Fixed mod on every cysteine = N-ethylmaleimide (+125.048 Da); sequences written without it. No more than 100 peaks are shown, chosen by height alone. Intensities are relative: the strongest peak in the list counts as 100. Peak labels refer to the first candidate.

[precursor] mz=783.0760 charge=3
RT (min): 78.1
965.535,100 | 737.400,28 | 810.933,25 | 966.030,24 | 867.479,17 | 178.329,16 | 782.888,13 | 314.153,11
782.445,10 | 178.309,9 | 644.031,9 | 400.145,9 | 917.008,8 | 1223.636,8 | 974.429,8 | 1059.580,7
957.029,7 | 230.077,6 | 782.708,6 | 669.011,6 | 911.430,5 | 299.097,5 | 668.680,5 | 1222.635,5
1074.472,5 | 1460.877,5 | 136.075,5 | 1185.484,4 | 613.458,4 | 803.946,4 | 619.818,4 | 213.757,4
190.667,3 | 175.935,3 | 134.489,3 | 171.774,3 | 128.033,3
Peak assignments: 737.40 [y13^2+]; 810.93 [y14^2+ +F]; 867.48 [y15^2+ +L]; 917.01 [y16^2+ +V]; 965.54 [y17^2+ +P]; 1059.58 [y19^2+ +ST]; 230.08 [b2 +DN]; 957.03 [y17-NH3^2+]; 299.10 [b3-H2O]; 400.15 [b4-H2O]; 966.03 [y17^2+ iso1]
Call: DNSTPVLFPGVDLLNHRPEAR, fairly confident, 90%
PTMs: none | Monoisotopic mass: 2346.2080 Da | Precursor mass error: -0.8 ppm | Share of listed intensity explained: 60%

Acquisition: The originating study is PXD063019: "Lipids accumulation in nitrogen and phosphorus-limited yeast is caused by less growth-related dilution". The study covers Yarrowia lipolytica and Rhodotorula toruloides. Sample details: strain: IFO0880; material: cells; method: label-free data-dependent acquisition, Orbitrap Fusion Lumos. Cleavage enzyme: trypsin. Fragmentation was done with HCD.